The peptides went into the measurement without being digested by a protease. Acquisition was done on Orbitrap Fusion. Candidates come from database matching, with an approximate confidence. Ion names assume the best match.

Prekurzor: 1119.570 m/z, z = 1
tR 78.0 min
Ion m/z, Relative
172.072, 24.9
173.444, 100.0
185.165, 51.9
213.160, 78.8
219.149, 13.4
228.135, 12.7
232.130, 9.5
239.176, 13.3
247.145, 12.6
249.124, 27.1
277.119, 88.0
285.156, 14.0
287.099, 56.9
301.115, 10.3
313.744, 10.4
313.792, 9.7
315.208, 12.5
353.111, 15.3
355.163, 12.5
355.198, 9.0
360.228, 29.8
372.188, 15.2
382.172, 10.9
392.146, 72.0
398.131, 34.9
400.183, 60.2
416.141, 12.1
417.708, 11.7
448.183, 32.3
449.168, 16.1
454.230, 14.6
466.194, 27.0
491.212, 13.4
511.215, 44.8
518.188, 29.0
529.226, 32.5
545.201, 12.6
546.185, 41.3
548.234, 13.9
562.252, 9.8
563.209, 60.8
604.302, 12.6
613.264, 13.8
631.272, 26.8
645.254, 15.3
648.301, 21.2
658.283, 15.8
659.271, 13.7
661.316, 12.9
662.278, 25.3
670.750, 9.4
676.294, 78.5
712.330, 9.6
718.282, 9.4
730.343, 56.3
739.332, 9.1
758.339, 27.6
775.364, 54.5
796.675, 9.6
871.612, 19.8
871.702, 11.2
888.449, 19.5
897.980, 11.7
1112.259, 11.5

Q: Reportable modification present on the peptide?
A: No modification to report.

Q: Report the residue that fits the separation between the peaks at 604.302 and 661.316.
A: The peaks are 57.014 apart, matching glycine (G) with residue mass 57.021.

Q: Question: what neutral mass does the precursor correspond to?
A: It comes to 1118.563 Da, via (m/z − 1.00728) × 1.

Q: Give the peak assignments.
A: y2 (232.130); b2 (213.160); b3 (360.228); b5 (604.302); b6 (661.316); b7 (775.364); b8 (888.449); b7-NH3 (758.339); a2 (185.165)

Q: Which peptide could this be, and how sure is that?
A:
- IVFEDGNINV | 99%